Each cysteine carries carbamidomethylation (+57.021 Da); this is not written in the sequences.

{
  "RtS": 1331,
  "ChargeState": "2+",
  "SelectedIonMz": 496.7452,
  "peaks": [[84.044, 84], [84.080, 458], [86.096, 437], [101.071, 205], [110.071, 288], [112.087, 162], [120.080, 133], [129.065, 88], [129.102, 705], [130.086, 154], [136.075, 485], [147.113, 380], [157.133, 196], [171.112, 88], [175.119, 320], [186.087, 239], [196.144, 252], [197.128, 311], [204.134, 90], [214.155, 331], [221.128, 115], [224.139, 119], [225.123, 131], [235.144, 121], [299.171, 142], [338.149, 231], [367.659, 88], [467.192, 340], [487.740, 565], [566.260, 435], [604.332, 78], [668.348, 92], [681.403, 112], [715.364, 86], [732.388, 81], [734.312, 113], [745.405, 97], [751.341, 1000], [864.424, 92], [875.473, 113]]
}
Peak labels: 84.044: immonium E-H2O; 86.096: immonium L/I; 101.071: a1; 112.087: immonium R-NH3; 171.112: int. LG; 175.119: y1; 186.087: int. GQ; 214.155: a2; 224.139: b2-H2O; 225.123: b2-NH3; 299.171: b3; 338.149: y2; 367.659: y6-NH3 2+; 467.192: y3; 487.740: precursor-H2O 2+; 566.260: y4; 734.312: y6-NH3; 751.341: y6; 864.424: y7
Proposed peptides: {"QLGQVEM(diox)R": "fairly high, 90%"}
Chemical formula: C39H69N13O15S
Theoretical neutral mass: 991.4757 Da
Share of listed intensity explained: 54%
Backbone bonds with an ion: 7 of 7
Neutral mass: 991.476 Da
Order taken from the database: none

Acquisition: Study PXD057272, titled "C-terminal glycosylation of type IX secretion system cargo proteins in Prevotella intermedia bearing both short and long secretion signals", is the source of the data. Material from Prevotella intermedia ATCC 25611 = DSM 20706 was analysed. Conditions of this sample: strain: ATCC 25611; medium: brain-heart infusion and tryptic soy broth with hemin, vitamin K and cysteine; time: 24 h growth. Protein digestion was performed with trypsin. Spectra were acquired on Orbitrap Fusion Lumos.